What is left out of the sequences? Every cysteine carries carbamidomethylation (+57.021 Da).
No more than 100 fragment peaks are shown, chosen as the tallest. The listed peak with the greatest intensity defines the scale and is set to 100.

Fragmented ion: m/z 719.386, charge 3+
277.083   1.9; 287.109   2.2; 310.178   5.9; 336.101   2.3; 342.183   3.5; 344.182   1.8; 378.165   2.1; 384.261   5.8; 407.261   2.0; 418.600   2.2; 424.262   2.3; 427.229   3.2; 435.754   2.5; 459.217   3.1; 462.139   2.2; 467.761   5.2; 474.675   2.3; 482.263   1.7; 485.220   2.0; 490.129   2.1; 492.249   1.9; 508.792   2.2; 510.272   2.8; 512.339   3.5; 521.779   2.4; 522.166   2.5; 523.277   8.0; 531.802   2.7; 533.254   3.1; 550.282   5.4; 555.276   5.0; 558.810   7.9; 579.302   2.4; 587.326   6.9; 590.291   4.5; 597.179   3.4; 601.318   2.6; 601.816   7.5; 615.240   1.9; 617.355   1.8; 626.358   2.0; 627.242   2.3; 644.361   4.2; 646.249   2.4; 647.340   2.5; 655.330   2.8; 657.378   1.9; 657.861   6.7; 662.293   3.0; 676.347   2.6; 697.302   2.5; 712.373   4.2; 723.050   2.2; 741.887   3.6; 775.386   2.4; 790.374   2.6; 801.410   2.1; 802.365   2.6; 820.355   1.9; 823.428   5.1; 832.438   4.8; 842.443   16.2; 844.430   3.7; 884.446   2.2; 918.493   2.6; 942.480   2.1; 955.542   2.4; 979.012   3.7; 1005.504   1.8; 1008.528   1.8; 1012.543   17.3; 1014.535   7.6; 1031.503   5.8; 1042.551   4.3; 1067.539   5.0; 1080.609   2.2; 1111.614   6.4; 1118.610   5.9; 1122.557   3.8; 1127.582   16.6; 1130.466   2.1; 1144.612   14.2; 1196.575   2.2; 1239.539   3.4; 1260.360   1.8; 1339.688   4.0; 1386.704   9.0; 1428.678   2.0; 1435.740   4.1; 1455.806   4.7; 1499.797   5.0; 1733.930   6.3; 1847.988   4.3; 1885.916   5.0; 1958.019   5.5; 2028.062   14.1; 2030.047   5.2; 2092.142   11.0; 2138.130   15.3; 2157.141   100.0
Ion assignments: 310.178 y2 +YK | 842.443 y7 | 955.542 y8 +I | 1012.543 y9 +G | 1111.614 y10 +V | 1386.704 y12 +M[Oxidation]Q | 979.012 y17++ | 2028.062 y18 +A | 1014.535 y18++ | 384.261 b4 | 523.277 b9++ | 1144.612 b10 +V | 601.318 b11++ +G | 657.861 b12++ +I | 1499.797 b14 +NA | 1005.504 b18++ | 1080.609 b10-CH4SO | 1127.582 b10-NH3 | 741.887 b14-NH3++ | 823.428 b15-NH3++
Best match: KAALKEEM[Oxidation]QVGINAYALYK (toss-up) / KAALKEEM[Oxidation]QVGLNAYALYK (toss-up)

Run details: This sample is of Flavobacterium johnsoniae origin. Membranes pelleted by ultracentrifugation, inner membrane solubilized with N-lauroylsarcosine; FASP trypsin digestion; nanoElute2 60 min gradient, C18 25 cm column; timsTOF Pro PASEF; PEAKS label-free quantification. Proteins were digested with trypsin. The experiment used timsTOF Pro as its mass spectrometer.